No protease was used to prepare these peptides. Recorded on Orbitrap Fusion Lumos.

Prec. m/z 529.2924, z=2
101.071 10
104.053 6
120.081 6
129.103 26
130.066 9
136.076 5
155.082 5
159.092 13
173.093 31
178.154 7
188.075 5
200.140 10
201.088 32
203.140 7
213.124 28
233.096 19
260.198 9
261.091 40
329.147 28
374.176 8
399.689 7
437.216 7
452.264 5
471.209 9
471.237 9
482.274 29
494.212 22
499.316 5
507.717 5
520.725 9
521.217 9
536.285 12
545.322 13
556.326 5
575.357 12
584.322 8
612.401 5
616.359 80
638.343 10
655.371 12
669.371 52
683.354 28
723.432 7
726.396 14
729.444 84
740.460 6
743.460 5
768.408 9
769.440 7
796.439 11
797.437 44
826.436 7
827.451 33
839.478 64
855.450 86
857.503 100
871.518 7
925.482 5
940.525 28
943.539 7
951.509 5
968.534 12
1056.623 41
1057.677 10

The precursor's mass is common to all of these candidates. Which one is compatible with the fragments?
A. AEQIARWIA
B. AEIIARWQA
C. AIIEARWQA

A, peptide AEQIARWIA. Per candidate, the matched b and y ions number 10 for A, 3 for B and 1 for C.

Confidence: 99%
Matched peaks: 857.503 -> y7, 855.450 -> b7, 729.444 -> y6, 616.359 -> y5, 669.371 -> b6, 827.451 -> a7, 201.088 -> b2, 173.093 -> a2, 329.147 -> b3, 545.322 -> y4, 159.092 -> imm. W, 968.534 -> b8, 101.071 -> imm. Q, 203.140 -> y2, 951.509 -> b8-NH3